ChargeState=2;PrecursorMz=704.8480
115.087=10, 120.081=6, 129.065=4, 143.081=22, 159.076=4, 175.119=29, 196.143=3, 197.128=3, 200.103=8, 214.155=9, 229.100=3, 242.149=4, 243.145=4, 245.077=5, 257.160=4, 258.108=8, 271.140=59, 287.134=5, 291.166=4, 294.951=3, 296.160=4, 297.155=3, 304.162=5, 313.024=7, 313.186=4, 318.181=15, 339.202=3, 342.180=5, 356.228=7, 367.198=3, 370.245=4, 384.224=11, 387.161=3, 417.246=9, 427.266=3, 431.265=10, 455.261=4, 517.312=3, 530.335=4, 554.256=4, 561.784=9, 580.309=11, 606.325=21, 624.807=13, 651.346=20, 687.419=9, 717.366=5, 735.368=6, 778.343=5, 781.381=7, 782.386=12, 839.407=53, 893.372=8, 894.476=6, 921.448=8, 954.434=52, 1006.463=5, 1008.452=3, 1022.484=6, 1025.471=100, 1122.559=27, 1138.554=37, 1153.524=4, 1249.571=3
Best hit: AAQIADGMAYIER, 99%
Mods: none
Chemical formula: C60H97N17O20S
Calculated monoisotopic mass: 1407.6816 Da
Mass error: -0.1 ppm
Matched intensity: 67%
Measured neutral mass: 1407.681 Da
Order not fixed by the main ion series: none
Fragment annotation: {"1025.471": "y9+", "271.140": "b3+", "839.407": "y7+", "954.434": "y8+", "1138.554": "y10+", "175.119": "y1+", "143.081": "b2+", "651.346": "y5+", "624.807": "y11-H2O++", "782.386": "y6+", "580.309": "y4+", "384.224": "b4+", "115.087": "a2+", "417.246": "y3+", "214.155": "internal QI-CO", "200.103": "internal AQ", "356.228": "a4+", "304.162": "y2+", "287.134": "y2-NH3+", "242.149": "internal QI", "455.261": "b5+", "313.186": "internal AQI", "243.145": "a3+", "367.198": "b4-NH3+", "427.266": "a5+", "1008.452": "y9-NH3+"}

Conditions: Sample source (organism): Homo sapiens. Fragmented using HCD.